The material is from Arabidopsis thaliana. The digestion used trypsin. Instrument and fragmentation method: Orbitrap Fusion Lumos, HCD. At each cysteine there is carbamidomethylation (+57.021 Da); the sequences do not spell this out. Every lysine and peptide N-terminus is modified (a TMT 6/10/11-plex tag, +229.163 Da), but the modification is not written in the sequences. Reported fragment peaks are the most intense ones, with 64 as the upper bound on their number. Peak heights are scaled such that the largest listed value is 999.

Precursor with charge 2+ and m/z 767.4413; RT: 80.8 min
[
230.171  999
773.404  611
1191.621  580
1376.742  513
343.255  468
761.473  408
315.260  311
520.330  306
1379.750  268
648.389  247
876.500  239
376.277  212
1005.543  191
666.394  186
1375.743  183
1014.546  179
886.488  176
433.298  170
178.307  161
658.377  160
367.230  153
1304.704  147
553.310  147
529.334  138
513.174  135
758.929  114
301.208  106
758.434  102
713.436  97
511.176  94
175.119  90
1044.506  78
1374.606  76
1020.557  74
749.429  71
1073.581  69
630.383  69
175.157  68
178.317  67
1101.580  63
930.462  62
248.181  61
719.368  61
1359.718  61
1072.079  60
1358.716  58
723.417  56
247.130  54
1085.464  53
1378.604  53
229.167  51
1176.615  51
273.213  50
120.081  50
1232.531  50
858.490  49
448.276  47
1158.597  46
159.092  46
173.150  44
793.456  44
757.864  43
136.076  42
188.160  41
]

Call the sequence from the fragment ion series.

Given a precursor m/z of 767.4413 and a charge of 2+, the neutral mass equals 1532.868 Da.

Start at 19.018 (water plus a proton) and follow the y series from the C-terminus:
y1 376.277: +357.259 = K(+229.16)
y2 433.298: +57.021 = G
y3 520.330: +87.032 = S
y4 648.389: +128.059 = Q
y5 761.473: +113.084 = L/I
y6 876.500: +115.027 = D
y7 1005.543: +129.043 = E
y8 1191.621: +186.078 = W
Last y ion to MH+: 342.25 = L/I with the terminal +229.16

The b series goes from the N-terminus, and its starting value is a proton (1.007):
b1 343.255: +342.248 = L/I with the terminal +229.16
b2 529.334: +186.079 = W
b3 658.377: +129.043 = E
b4 773.404: +115.027 = D
b5 886.488: +113.084 = L/I
b6 1014.546: +128.058 = Q
b7 1101.580: +87.034 = S
b8 1158.597: +57.017 = G
From: last b ion; to: whole peptide (MH+ - H2O); difference: 357.27 = K(+229.16)

The matching peptide is IWEDIQSGK; 1532.860 Da is its calculated mass. The masses do not tell L from I, so that choice is not read from the ladders.

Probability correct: 99%
Fragment annotation: whole tag at 230.171, b4 at 773.404, y8 at 1191.621, b1 at 343.255, y5 at 761.473, a1 at 315.260, y3 at 520.330, y4 at 648.389, y6 at 876.500, y1 at 376.277, y7 at 1005.543, b6 at 1014.546, b5 at 886.488, y2 at 433.298, b3 at 658.377, b2 at 529.334, p-NH3 2+ at 758.929, p-H2O 2+ at 758.434, a7 at 1073.581, a3 at 630.383, b7 at 1101.580, y6-H2O at 858.490, b8 at 1158.597, immonium W at 159.092